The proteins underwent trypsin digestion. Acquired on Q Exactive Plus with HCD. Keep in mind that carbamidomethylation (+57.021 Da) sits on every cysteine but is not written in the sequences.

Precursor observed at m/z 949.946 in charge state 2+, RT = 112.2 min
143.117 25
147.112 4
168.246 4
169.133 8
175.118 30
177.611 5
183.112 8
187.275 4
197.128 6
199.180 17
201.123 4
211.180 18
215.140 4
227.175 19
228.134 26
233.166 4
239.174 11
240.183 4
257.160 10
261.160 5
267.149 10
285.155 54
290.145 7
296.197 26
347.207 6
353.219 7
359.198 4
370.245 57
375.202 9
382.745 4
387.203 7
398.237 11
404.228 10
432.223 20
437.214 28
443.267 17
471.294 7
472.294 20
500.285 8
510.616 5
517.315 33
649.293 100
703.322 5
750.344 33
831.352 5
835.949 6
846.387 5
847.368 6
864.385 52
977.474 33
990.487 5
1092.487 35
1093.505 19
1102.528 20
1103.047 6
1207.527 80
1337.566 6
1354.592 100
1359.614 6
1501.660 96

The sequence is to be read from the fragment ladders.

The uncharged mass of the precursor at m/z 949.946 (2+) is 1897.877 Da.

y ladder (C-terminus first), start = water + proton (19.018):
y1 175.118: +156.100 = R
y2 290.145: +115.027 = D
y3 437.214: +147.069 = F
y5 649.293: +212.079 = a gap, perhaps D + P
y6 750.344: +101.051 = T
y7 864.385: +114.041 = N
y8 977.474: +113.089 = L/I
y9 1092.487: +115.013 = D
y10 1207.527: +115.040 = D
y11 1354.592: +147.065 = F
y12 1501.660: +147.068 = F
Remaining mass between the last y ion and MH+: 397.22 = an unread stretch

b series read N-terminus first; origin at a proton (1.007):
b? 228.134: +227.127 = a gap, perhaps A + R, or L/I + N, or Q + V
b? 285.155: +57.021 = G
b? 398.237: +113.082 = L/I

Partial sequence: [gap 227.127]GLFFDDLNT[gap 212.079]FDR. Each L may be isoleucine.

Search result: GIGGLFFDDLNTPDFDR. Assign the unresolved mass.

- GIG: calculated 227.127, observed 227.127
- PD: calculated 212.080, observed 212.079
Whole peptide: calculated 1897.885 Da, measured 1897.877.

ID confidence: 99%
Fragment assignments: 143.117 -> a2 | 175.118 -> y1 | 228.134 -> b3 | 233.166 -> internal LF-CO | 257.160 -> a4 | 261.160 -> internal LF | 267.149 -> b4-H2O | 285.155 -> b4 | 290.145 -> y2 | 370.245 -> a5 | 375.202 -> internal GGLF | 398.237 -> b5 | 437.214 -> y3 | 649.293 -> y5 | 750.344 -> y6 | 846.387 -> y7-H2O | 847.368 -> y7-NH3 | 864.385 -> y7 | 977.474 -> y8 | 1092.487 -> y9 | 1207.527 -> y10 | 1337.566 -> y11-NH3 | 1354.592 -> y11 | 1501.660 -> y12